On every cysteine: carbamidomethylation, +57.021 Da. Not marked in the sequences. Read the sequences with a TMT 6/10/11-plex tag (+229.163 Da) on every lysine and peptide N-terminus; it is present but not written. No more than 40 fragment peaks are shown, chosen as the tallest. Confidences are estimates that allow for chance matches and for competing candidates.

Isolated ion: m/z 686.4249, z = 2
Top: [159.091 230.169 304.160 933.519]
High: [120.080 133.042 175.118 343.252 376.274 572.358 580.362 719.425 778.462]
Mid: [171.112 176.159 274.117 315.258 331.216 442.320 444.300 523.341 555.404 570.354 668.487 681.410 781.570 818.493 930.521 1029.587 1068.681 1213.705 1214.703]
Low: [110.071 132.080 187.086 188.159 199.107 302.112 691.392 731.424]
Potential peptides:
  IVLLLTADER (0.99)
PTMs: only the fixed ones | Cleavages seen: 7 of 9 | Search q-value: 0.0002 | Organism: Nematostella vectensis | Neutral mass: 1370.835 Da | Order taken from the database: T6-D8
Ion assignments: 175.12 -> y(1), 304.16 -> y(2), 930.52 -> y(8), 1029.59 -> y(9), 343.25 -> b(1), 442.32 -> b(2), 555.40 -> b(3), 668.49 -> b(4), 781.57 -> b(5), 1068.68 -> b(8), 315.26 -> a(1), 230.17 -> tag ion

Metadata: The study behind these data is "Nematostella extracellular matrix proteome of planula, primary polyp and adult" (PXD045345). The sample comes from Nematostella vectensis. Digestion was done with trypsin. Note that the instrument was Q Exactive.